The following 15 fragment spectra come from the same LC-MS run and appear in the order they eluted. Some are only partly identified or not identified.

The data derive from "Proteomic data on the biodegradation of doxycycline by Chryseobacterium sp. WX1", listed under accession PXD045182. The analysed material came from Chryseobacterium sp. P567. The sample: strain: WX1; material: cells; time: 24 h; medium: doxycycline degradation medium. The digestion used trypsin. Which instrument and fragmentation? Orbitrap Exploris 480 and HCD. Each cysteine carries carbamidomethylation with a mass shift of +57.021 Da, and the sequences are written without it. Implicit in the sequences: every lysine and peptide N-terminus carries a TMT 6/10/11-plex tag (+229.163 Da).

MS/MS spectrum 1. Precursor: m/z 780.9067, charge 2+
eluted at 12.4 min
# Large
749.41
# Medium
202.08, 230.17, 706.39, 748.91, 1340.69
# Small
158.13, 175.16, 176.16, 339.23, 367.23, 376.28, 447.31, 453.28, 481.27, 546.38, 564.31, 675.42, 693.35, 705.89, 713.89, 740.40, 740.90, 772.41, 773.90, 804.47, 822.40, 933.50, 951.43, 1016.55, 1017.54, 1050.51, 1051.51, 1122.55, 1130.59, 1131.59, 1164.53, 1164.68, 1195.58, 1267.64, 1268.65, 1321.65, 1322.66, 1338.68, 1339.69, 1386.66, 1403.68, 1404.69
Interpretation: HNM[Oxidation]EEEVAK
P(correct): 0.90
Monoisotopic mass: 1559.8019 Da
Observed mass: 1559.799 Da
Identified fragments: cleaved tag = 230.17, precursor-CH4SO++ = 748.91, b1 = 367.23, a1 = 339.23, y2 = 447.31, y1 = 376.28, y3 = 546.38, y8-CH4SO = 1130.59, a2 = 453.28, y4 = 675.42, b2 = 481.27, y5 = 804.47, b6-CH4SO = 951.43, y6 = 933.50, b4-CH4SO = 693.35, b3-CH4SO = 564.31, b7-CH4SO isotope = 1051.51, y7-CH4SO = 1016.55, b7-CH4SO = 1050.51, b5-CH4SO = 822.40

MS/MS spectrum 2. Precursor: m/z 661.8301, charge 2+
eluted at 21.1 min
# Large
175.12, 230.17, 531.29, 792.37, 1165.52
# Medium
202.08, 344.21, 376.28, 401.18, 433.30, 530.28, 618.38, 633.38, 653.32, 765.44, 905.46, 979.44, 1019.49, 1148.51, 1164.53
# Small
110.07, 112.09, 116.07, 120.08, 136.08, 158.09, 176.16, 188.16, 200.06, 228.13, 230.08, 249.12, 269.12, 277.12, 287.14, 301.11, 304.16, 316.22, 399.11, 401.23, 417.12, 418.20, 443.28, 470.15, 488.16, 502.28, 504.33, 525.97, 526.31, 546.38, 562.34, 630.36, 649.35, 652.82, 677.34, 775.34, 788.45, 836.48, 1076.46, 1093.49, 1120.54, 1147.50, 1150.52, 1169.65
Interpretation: NGEFDINER
P(correct): 0.99
Monoisotopic mass: 1321.6465 Da
Observed mass: 1321.646 Da
Identified fragments: b5 = 792.37, y4 = 531.29, cleaved tag = 230.17, y1 = 175.12, b3 = 530.28, b1 = 344.21, precursor-NH3++ = 653.32, b6 = 905.46, y8 = 979.44, b7 = 1019.49, y3-NH3 = 401.18, b4 = 677.34, a3 = 502.28, imm F = 120.08, y1-NH3 = 158.09, y2-NH3 = 287.14, b5-NH3 = 775.34, y3 = 418.20, int EF = 277.12, a1 = 316.22, imm R-NH3 = 112.09, y2 = 304.16, b2 = 401.23, a4 = 649.35, int IN = 228.13, int EF-CO = 249.12, precursor-H2O++ = 652.82

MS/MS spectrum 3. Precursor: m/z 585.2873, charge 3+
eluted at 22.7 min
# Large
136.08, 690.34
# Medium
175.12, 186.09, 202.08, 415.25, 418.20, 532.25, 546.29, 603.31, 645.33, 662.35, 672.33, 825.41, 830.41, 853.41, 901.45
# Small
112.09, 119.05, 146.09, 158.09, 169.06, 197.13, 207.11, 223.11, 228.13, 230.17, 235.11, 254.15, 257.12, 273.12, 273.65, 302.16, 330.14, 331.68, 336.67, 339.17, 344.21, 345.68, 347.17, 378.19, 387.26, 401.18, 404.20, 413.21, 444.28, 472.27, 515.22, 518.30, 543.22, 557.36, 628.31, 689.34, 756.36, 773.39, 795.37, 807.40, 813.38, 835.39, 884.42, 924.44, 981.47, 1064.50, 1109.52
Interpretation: NAMGSYAGQLNAGDR
P(correct): 0.99
Monoisotopic mass: 1752.8416 Da
Observed mass: 1752.840 Da
Identified fragments: imm Y = 136.08, b5 = 690.34, y8 = 830.41, b5-H2O = 672.33, y5 = 532.25, y6 = 645.33, b6 = 853.41, b4 = 603.31, b2 = 415.25, y1 = 175.12, y4 = 418.20, y9 = 901.45, b3 = 546.29, int GQ = 186.09, a6 = 825.41, a5 = 662.35, y3 = 347.17, y7 = 773.39, y5-NH3 = 515.22, y8-NH3 = 813.38, b8 = 981.47, b7 = 924.44, b6-H2O = 835.39, y7-NH3 = 756.36, b1 = 344.21, int AGQ = 257.12, y1-NH3 = 158.09, a2 = 387.26, b9 = 1109.52, cleaved tag = 230.17, y3-NH3 = 330.14, y9-NH3 = 884.42, int YA = 235.11, int YA-CO = 207.11, y6-NH3 = 628.31, y4-NH3 = 401.18, y7-H2O++ = 378.19, y10 = 1064.50, int GQLN = 413.21, y2-NH3 = 273.12, int LN = 228.13, imm R-NH3 = 112.09, a3 = 518.30

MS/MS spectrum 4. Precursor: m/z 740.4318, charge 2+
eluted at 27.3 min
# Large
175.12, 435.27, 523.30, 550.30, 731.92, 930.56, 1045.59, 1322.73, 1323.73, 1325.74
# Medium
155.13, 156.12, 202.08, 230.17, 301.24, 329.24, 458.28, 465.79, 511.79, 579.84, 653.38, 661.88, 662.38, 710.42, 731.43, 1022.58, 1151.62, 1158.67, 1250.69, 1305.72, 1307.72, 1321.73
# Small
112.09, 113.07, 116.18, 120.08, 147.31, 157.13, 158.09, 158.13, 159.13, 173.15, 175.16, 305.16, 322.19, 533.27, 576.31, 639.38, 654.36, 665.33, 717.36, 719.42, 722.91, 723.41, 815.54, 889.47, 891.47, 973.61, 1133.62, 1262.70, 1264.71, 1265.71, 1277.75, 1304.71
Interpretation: VEKDDIFR
P(correct): 0.99
Monoisotopic mass: 1478.8499 Da
Observed mass: 1478.849 Da
Identified fragments: y3 = 435.27, b5 = 1045.59, precursor-NH3++ = 731.92, y4 = 550.30, y1 = 175.12, b5++ = 523.30, b4 = 930.56, cleaved tag = 230.17, precursor-H2O++ = 731.43, y7 = 1151.62, b7++ = 653.38, y6++ = 511.79, b1 = 329.24, b2 = 458.28, b4++ = 465.79, b6++ = 579.84, y6 = 1022.58, a1 = 301.24, b6 = 1158.67, y2 = 322.19, y2-NH3 = 305.16, y5 = 665.33, b3 = 815.54, imm R-NH3 = 112.09, y1-NH3 = 158.09, y7-H2O = 1133.62, imm F = 120.08, int EKDD = 717.36, y4-NH3 = 533.27, y7++ = 576.31

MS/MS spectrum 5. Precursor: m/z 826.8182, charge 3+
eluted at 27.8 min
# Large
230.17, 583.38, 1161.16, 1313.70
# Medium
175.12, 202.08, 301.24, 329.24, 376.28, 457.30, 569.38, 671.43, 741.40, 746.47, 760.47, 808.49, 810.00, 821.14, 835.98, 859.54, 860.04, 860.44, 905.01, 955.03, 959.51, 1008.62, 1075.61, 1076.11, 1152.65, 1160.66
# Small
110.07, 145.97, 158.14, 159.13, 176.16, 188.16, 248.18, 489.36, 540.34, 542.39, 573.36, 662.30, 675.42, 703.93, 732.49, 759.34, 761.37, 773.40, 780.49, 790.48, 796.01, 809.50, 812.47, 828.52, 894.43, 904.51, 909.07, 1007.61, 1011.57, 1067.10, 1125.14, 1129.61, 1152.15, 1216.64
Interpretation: VQLTHKPSGLVVVCQQAR
P(correct): 0.99
Monoisotopic mass: 2477.4306 Da
Observed mass: 2477.433 Da
Identified fragments: y12 = 1313.70, b6++ = 583.38, cleaved tag = 230.17, b1 = 329.24, y1 = 175.12, y13++ = 835.98, b12++ isotope = 860.04, b2 = 457.30, b4 = 671.43, b11++ = 810.00, b12++ = 859.54, y7 = 860.44, y17++ isotope = 1076.11, b5 = 808.49, b10++ = 760.47, y15++ = 955.03, precursor-NH3+++ = 821.14, y14++ isotope = 905.01, a1 = 301.24, y8 = 959.51, y17++ = 1075.61, b13++ = 909.07, y14++ = 904.51, y6 = 761.37, y17-NH3++ = 1067.10, y16++ = 1011.57, y10 = 1129.61, y5 = 662.30, imm H = 110.07, b8++ = 675.42, b9++ = 703.93, a5 = 780.49, y11 = 1216.64, a3 = 542.39, b5-H2O = 790.48

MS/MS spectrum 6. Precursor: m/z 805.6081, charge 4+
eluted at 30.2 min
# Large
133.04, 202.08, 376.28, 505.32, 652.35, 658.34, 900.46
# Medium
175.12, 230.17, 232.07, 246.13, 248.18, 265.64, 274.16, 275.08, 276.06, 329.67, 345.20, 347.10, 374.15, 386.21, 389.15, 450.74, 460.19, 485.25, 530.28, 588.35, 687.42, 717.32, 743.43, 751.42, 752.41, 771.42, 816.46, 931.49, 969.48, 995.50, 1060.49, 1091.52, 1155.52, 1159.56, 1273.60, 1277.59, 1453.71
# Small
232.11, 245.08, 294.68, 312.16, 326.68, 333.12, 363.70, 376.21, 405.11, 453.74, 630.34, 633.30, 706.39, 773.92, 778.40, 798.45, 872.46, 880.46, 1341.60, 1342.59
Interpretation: DGQQLECVNCTACIDACDEVM[Oxidation]EK
P(correct): 0.99
Monoisotopic mass: 3218.4064 Da
Observed mass: 3218.403 Da
Identified fragments: b4 = 658.34, y1 = 376.28, y3 = 652.35, b6 = 900.46, y2 = 505.32, imm C(cam) = 133.04, b5 = 771.42, y3-CH4SO = 588.35, cleaved tag = 230.17, b3 = 530.28, b7 = 1060.49, b1 = 345.20, a5 = 743.43, y4 = 751.42, b8 = 1159.56, y4-CH4SO = 687.42, int ECV = 389.15, int CD = 276.06, int AC = 232.07, y6 = 995.50, y7 = 1155.52, b9 = 1273.60, y9-CH4SO = 1277.59, y6-CH4SO = 931.49, int CVN = 374.15, int NC = 275.08, y7-CH4SO = 1091.52, y5-CH4SO = 816.46, int DAC = 347.10, int ACID = 460.19, int DE = 245.08, int CDE = 405.11, y3++ = 326.68, y9 = 1341.60, int CTA = 333.12, y3-CH4SO++ = 294.68, y4++ = 376.21, y5 = 880.46, a4 = 630.34, a6 = 872.46

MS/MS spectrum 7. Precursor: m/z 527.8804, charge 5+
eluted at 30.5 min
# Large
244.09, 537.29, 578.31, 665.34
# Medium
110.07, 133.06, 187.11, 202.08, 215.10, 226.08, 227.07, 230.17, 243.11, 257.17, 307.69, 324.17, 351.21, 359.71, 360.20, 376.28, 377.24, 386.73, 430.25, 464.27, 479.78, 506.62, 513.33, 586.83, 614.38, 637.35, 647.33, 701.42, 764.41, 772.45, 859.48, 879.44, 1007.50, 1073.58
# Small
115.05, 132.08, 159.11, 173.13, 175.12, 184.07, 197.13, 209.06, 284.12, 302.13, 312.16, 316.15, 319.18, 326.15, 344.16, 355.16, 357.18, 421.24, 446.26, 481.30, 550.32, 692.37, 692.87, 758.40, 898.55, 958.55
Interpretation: FSNSVDQINQTVDVSASTHK
P(correct): 0.99
Monoisotopic mass: 2634.3655 Da
Observed mass: 2634.366 Da
Identified fragments: b4 = 665.34, int DQ = 244.09, b3 = 578.31, y8++ = 537.29, y1 = 376.28, b4-H2O = 647.33, y6++ = 430.25, y2 = 513.33, y6 = 859.48, y10++ = 637.35, y4 = 701.42, int SV = 187.11, y9++ = 586.83, b2 = 464.27, cleaved tag = 230.17, y7++ = 479.78, y3 = 614.38, int VD = 215.10, y2++ = 257.17, b1 = 377.24, int NQ = 243.11, y5 = 772.45, y8 = 1073.58, y5++ = 386.73, b5 = 764.41, imm H = 110.07, y4++ = 351.21, b7 = 1007.50, b6 = 879.44, y3++ = 307.69, y7 = 958.55, int STH = 326.15, int SV-CO = 159.11, b2-H2O = 446.26, int DQI = 357.18, int TVD = 316.15, y12++ = 758.40, y11-NH3++ = 692.87, int SVD-H2O = 284.12, int SVD = 302.13, a3 = 550.32, int NQT = 344.16, y6-H2O++ = 421.24, y11-H2O++ = 692.37

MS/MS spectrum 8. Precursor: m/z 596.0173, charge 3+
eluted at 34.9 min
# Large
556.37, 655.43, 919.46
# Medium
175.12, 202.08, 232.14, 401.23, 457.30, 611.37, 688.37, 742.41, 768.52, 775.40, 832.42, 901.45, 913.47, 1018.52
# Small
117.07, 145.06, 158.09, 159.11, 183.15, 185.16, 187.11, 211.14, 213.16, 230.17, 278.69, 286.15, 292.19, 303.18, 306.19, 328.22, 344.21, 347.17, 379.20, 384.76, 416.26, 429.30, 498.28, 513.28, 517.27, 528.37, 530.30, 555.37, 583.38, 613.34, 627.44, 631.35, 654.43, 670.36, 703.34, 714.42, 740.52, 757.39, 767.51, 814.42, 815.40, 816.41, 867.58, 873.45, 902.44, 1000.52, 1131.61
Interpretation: NIVVLVSGSGTNLQR
P(correct): 0.99
Monoisotopic mass: 1785.0311 Da
Observed mass: 1785.030 Da
Identified fragments: b4 = 655.43, b3 = 556.37, y9 = 919.46, b5 = 768.52, b2 = 457.30, y8 = 832.42, y6 = 688.37, y1 = 175.12, y7 = 775.40, y10 = 1018.52, y9-H2O = 901.45, y5 = 631.35, b1 = 344.21, y4 = 530.30, int IV-CO = 185.16, b6 = 867.58, y2 = 303.18, y8-H2O = 814.42, a2 = 429.30, a4 = 627.44, int SG = 145.06, y9-NH3 = 902.44, y7-H2O++ = 379.20, y3 = 416.26, cleaved tag = 230.17, int VS = 187.11, y2-NH3 = 286.15, y10-H2O = 1000.52, int IV = 213.16, y11 = 1131.61, y8-NH3 = 815.40, int SG-CO = 117.07, y4-NH3 = 513.28, y7-H2O = 757.39, a3 = 528.37, int VS-CO = 159.11, y1-NH3 = 158.09, y5-H2O = 613.34, a5 = 740.52, y6-H2O = 670.36

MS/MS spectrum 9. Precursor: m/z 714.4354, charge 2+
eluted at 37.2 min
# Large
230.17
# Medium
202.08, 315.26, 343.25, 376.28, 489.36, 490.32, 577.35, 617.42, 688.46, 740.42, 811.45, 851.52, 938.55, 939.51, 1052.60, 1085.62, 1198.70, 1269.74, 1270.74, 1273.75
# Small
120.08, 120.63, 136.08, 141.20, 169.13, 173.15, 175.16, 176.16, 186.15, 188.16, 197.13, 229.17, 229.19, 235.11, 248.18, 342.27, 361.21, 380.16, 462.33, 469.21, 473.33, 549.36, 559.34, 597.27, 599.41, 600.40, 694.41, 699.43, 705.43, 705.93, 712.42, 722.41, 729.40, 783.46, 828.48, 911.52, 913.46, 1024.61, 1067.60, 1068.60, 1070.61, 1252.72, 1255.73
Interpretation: IFSYAQLK
P(correct): 0.99
Monoisotopic mass: 1426.8590 Da
Observed mass: 1426.856 Da
Identified fragments: cleaved tag = 230.17, b1 = 343.25, y7 = 1085.62, y1 = 376.28, a1 = 315.26, b6 = 939.51, y6 = 938.55, y4 = 688.46, b2 = 490.32, b5 = 811.45, b3 = 577.35, y2 = 489.36, y3 = 617.42, b4 = 740.42, y5 = 851.52, b7 = 1052.60, a4 = 712.42, precursor-NH3++ = 705.93, b4-H2O = 722.41, imm Y = 136.08, a6 = 911.52, precursor-H2O++ = 705.43, a2 = 462.33, y3-NH3 = 600.40, a3 = 549.36, imm F = 120.08, b3-H2O = 559.34, a5 = 783.46, y7-NH3 = 1068.60, y3-H2O = 599.41, int FSYA = 469.21, y7-H2O = 1067.60, int FS = 235.11

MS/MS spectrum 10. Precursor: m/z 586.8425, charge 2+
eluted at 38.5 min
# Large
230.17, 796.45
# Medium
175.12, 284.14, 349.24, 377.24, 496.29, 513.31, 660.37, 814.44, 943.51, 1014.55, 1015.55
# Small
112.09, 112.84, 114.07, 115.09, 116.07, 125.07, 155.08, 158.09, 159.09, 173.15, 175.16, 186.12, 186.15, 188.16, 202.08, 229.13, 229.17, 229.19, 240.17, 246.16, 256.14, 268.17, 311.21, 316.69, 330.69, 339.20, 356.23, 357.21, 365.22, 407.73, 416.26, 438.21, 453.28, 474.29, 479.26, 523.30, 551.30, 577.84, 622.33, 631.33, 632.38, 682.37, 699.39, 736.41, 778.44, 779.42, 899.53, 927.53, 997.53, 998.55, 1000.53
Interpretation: FPWPGIAR
P(correct): 0.99
Monoisotopic mass: 1171.6705 Da
Observed mass: 1171.670 Da
Identified fragments: y7 = 796.45, cleaved tag = 230.17, b1 = 377.24, a1 = 349.24, y1 = 175.12, b3 = 660.37, b5 = 814.44, y5 = 513.31, y5-NH3 = 496.29, int PW = 284.14, a3 = 632.38, b6 = 927.53, a6 = 899.53, int PG = 155.08, int PW-CO = 256.14, y2-NH3 = 229.13, int PGI = 268.17, int PGIA = 339.20, y1-NH3 = 158.09, b2 = 474.29, y6 = 699.39, y7-NH3 = 779.42, y2 = 246.16, imm R-NH3 = 112.09, y6-NH3 = 682.37, precursor-H2O++ = 577.84, int PWPG = 438.21, int PWPGI = 551.30, imm W = 159.09, y4 = 416.26, int PWPGIA = 622.33

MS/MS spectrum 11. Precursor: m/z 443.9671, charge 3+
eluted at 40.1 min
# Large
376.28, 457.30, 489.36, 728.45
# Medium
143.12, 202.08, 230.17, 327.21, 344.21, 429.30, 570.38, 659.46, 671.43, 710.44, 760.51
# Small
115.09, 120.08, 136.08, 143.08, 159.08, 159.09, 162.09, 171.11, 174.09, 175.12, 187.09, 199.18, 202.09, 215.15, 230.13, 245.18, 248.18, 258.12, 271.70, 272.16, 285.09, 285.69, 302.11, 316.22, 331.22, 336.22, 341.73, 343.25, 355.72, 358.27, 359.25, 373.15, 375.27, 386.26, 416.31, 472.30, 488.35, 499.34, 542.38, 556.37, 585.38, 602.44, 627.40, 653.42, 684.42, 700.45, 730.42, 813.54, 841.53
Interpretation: NIITGLLK
P(correct): 0.50
Other candidates: NIITGILK - 0.50
Observed mass: 1328.879 Da
Identified fragments (best match): y1 = 376.28, b2 = 457.30, y2 = 489.36, b5 = 728.45, b1 = 344.21, b3 = 570.38, a2 = 429.30, cleaved tag = 230.17, y4 = 659.46, y5 = 760.51, b4 = 671.43, b5-H2O = 710.44, int GL-CO = 143.12, b6 = 841.53, y3 = 602.44, y2++ = 245.18, a6 = 813.54, b4-H2O = 653.42, int TG = 159.08, a3 = 542.38, int ITG = 272.16, a5 = 700.45, int GL = 171.11, a1 = 316.22, y1-NH3 = 359.25, y1-H2O = 358.27

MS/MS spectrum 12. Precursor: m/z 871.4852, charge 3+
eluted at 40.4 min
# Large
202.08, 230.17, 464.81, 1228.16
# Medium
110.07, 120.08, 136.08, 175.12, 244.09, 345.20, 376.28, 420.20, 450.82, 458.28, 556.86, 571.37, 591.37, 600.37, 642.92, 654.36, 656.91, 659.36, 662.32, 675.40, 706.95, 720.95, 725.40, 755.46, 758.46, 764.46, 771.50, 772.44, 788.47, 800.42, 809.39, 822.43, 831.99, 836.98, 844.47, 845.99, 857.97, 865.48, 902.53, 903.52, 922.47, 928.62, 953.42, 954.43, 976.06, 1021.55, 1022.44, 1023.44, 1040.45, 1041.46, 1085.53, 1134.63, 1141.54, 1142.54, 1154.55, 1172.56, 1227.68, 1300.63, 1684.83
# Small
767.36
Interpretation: DLLKPSSIQSYLFSAQGGSR
P(correct): 0.99
Monoisotopic mass: 2611.4375 Da
Observed mass: 2611.434 Da
Identified fragments: cleaved tag = 230.17, b4++ = 464.81, imm Y = 136.08, y16 = 1684.83, b10++ = 764.46, imm F = 120.08, b7++ = 600.37, b9++ = 720.95, b12++ = 902.53, y8 = 809.39, y11 = 1172.56, precursor-H2O+++ = 865.48, b1 = 345.20, b11++ = 845.99, y9 = 922.47, y12 = 1300.63, y7 = 662.32, b8++ = 656.91, b3 = 571.37, y10 = 1085.53, y1 = 175.12, b11-H2O++ = 836.98, y19++ = 1134.63, b4 = 928.62, y11-H2O = 1154.55, y17++ = 1021.55, b2 = 458.28, b13++ = 976.06, b6++ = 556.86, b7-H2O++ = 591.37, b10-H2O++ = 755.46

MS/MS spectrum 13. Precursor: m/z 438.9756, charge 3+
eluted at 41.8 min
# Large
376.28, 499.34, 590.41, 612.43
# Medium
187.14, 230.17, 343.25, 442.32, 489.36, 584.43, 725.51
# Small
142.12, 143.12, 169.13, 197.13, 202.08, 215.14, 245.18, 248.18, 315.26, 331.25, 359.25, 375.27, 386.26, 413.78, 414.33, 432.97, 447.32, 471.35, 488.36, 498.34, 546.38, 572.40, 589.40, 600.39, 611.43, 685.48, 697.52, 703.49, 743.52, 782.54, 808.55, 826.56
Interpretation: LVGLITIK
P(correct): 0.99
Monoisotopic mass: 1313.9052 Da
Observed mass: 1313.905 Da
Identified fragments: y1 = 376.28, b4 = 612.43, b3 = 499.34, y3 = 590.41, y2 = 489.36, a4 = 584.43, int IT-CO = 187.14, cleaved tag = 230.17, b5 = 725.51, b1 = 343.25, b2 = 442.32, b6-H2O = 808.55, a1 = 315.26, int IT = 215.14, b6 = 826.56, int IT-H2O = 197.13, y4 = 703.49, a5 = 697.52, y4-H2O = 685.48, y3-H2O = 572.40, a2 = 414.33, y2++ = 245.18, precursor-H2O+++ = 432.97, y1-NH3 = 359.25, a3 = 471.35

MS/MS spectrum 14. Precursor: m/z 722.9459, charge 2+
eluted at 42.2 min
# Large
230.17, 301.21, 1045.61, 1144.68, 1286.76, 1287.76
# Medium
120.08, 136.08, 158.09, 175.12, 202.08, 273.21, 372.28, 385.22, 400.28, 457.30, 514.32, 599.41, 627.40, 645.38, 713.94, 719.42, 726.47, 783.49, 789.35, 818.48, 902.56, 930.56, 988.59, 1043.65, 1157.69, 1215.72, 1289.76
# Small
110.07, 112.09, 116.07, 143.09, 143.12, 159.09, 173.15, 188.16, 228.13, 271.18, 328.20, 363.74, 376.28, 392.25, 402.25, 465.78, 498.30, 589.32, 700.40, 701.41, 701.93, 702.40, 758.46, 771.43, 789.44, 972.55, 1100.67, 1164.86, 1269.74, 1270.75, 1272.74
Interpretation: AVGGLVGFIGGLR
P(correct): 0.99
Monoisotopic mass: 1443.8765 Da
Observed mass: 1443.877 Da
Identified fragments: cleaved tag = 230.17, b1 = 301.21, y11 = 1045.61, y12 = 1144.68, b7 = 783.49, y1 = 175.12, b5 = 627.40, b8 = 930.56, b2 = 400.28, imm F = 120.08, a1 = 273.21, b6 = 726.47, b4 = 514.32, y7 = 719.42, y4-NH3 = 385.22, y8 = 818.48, precursor-H2O++ = 713.94, a5 = 599.41, a2 = 372.28, a8 = 902.56, b11 = 1157.69, y1-NH3 = 158.09, b9 = 1043.65, b3 = 457.30, y10 = 988.59, int GGL = 228.13, y4 = 402.25, y3-NH3 = 328.20, y7-NH3 = 702.40, b10 = 1100.67, y2-NH3 = 271.18, y5-NH3 = 498.30, imm R-NH3 = 112.09

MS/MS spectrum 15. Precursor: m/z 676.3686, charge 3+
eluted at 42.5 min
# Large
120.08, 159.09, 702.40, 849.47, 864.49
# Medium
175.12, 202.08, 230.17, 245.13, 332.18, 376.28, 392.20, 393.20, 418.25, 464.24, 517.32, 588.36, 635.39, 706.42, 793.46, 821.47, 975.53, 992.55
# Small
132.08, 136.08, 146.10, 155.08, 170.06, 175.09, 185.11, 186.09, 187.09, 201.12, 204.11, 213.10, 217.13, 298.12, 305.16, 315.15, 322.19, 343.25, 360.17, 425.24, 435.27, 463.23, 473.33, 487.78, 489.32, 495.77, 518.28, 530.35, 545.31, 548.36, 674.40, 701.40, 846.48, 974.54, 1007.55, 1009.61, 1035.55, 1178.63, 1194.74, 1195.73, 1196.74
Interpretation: STVANFWQASASILFR
P(correct): 0.99
Monoisotopic mass: 2026.0839 Da
Observed mass: 2026.084 Da
Identified fragments: imm W = 159.09, imm F = 120.08, b5 = 702.40, y8 = 864.49, b6 = 849.47, y9 = 992.55, y7 = 793.46, b4 = 588.36, b3 = 517.32, y1 = 175.12, y9-NH3 = 975.53, a6 = 821.47, y5 = 635.39, cleaved tag = 230.17, b2 = 418.25, y6 = 706.42, y3 = 435.27, b7 = 1035.55, y2-NH3 = 305.16, a5 = 674.40, y9-H2O = 974.54, int WQ = 315.15, y10 = 1178.63, y2 = 322.19, y4 = 548.36, int AN = 186.09, a3 = 489.32, int TV = 201.12, y8-H2O = 846.48, y9-H2O++ = 487.78, a7 = 1007.55